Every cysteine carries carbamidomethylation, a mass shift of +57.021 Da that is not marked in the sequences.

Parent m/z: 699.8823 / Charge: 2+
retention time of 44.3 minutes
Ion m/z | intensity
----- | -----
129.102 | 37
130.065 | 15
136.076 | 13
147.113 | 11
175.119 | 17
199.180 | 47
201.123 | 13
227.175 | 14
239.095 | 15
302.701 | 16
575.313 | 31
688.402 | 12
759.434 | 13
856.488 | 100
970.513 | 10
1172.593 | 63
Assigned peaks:
  175.119 y1+
  199.180 a2+
  201.123 internal-LS
  227.175 b2+
  575.313 y5+
  688.402 y6+
  759.434 y7+
  856.488 y8+
  1172.593 y11+
Sequence: LLSDNPALEASIR
Confidence: 0.99
Bond coverage: 6 of 12
Observed mass: 1397.750 Da
Stretches of unproven order: S3-N5, E9-I12

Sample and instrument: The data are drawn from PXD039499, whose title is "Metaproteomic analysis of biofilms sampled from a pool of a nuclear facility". Recorded for this sample: organism: biofilm bacterial community (Sphingomonas, Caulobacter, Acidovorax); material: biofilm scraped from pool wall; setting: storage pool for radioactive materials in a nuclear facility. Cleaved with trypsin. Instrument of acquisition: Q Exactive HF.